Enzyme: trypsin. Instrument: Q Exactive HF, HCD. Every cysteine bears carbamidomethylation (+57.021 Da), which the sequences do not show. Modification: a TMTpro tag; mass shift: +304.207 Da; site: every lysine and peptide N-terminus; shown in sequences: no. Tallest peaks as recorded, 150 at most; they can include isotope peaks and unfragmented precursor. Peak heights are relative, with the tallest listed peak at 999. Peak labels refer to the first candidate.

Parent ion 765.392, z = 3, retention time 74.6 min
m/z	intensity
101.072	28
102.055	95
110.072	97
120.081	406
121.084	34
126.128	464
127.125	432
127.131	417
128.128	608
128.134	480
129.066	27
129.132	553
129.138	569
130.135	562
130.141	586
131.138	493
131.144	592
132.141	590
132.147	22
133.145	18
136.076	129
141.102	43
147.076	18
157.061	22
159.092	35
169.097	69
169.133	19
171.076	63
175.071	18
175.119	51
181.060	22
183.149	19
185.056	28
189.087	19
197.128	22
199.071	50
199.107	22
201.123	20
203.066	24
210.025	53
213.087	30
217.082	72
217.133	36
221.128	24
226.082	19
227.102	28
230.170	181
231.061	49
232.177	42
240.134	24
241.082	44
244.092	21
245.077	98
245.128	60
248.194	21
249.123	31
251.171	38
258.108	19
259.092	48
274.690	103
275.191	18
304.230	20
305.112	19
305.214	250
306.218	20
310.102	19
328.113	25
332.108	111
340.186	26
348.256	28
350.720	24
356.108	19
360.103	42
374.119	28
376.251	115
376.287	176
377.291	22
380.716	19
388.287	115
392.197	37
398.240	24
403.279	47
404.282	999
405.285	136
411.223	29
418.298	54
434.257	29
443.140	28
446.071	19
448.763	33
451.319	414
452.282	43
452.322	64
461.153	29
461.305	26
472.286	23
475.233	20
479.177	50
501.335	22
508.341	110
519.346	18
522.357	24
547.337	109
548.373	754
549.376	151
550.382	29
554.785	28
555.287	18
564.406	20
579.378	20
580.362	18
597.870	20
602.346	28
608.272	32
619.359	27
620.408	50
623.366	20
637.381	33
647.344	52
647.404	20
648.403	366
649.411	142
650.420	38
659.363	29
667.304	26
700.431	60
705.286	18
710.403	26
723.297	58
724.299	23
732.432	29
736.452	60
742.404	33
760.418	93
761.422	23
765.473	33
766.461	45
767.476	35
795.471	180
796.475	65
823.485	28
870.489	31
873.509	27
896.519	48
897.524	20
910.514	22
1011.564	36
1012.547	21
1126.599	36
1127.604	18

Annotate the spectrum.
102.06 = imm. E, 120.08 = imm. F, 121.08 = imm. F iso1, 126.13 = tag reporter, 127.13 = tag reporter, 127.13 = tag reporter, 128.13 = tag reporter, 128.13 = tag reporter, 129.13 = tag reporter, 129.14 = tag reporter, 130.14 = tag reporter, 130.14 = tag reporter, 131.14 = tag reporter, 131.14 = tag reporter, 132.14 = tag reporter, 132.15 = tag reporter, 133.15 = tag reporter, 147.08 = int SS-CO, 157.06 = int SS-H2O, 171.08 = int ST-H2O, 175.07 = int SS, 189.09 = int ST, 199.07 = int TD-H2O, 199.11 = int TP, 203.07 = int DD-CO, 217.08 = int TD, 217.13 = int PF-CO, 221.13 = int FT-CO, 231.06 = int DD, 241.08 = int EE-H2O, 245.08 = int DE, 245.13 = int PF, 249.12 = int FT, 259.09 = int EE, 274.69 = y2(2+), 275.19 = y2(2+) iso1, 305.21 = intact tag, 306.22 = intact tag iso1, 332.11 = int TDD, 356.11 = int DEE-H2O, 360.10 = int DDE, 374.12 = int DEE, 376.29 = a1, 377.29 = a1 iso1, 392.20 = int PFF, 404.28 = b1, 405.29 = b1 iso1, 451.32 = y1, 452.32 = y1 iso1, 461.15 = int TDDE, 479.18 = int FTDD, 501.34 = b2, 548.37 = y2, 549.38 = y2 iso1, 550.38 = y2 iso2, 608.27 = int PFFTD, 620.41 = a3, 648.40 = b3, 649.41 = b3 iso1, 650.42 = b3 iso2, 723.30 = int PFFTDD, 724.30 = int PFFTDD iso1, 736.45 = y4, 767.48 = a4, 795.47 = b4, 796.48 = b4 iso1, 823.49 = y5, 896.52 = b5, 897.52 = b5 iso1, 910.51 = y6

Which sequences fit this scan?
VPFFTDDEESSSTPK
Reliability: 99%

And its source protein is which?
Nuclear pore complex protein NUP98A (NUP98A, Q8RY25), residues 744 to 758 (not unique: other genes encoding it, 2).